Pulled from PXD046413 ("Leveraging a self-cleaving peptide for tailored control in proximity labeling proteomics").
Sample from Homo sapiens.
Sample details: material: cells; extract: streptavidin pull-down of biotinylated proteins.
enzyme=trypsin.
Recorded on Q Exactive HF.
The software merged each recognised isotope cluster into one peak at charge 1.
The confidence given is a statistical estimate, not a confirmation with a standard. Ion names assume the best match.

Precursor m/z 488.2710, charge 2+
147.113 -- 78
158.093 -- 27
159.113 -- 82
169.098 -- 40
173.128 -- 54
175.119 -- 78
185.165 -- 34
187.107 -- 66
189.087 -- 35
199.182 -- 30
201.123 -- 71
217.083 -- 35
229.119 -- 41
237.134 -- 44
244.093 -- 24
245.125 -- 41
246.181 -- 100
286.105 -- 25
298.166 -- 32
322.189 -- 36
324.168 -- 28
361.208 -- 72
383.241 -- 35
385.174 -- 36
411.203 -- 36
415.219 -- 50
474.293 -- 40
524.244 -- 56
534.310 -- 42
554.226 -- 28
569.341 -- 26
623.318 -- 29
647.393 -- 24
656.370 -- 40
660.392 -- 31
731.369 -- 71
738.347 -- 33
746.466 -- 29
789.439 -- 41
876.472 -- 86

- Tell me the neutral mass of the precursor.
  974.527 Da, which is the difference m/z − 1.00728 multiplied by 2.

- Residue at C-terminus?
  K, that is, lysine.

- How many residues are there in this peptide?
  9 residues in total.

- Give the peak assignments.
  {"147.11": "y1", "246.18": "y2", "361.21": "y3", "474.29": "y4", "660.39": "y6", "789.44": "y7", "876.47": "y8", "187.11": "b2", "322.19": "y6-NH3++", "169.10": "b2-H2O", "385.17": "b4-H2O", "159.11": "a2", "415.22": "int SVID"}

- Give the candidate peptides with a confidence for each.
  VSESVIDVK - 99%

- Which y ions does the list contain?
  y1, y2, y3, y4, y6, y7 and y8.

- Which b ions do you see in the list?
  b2.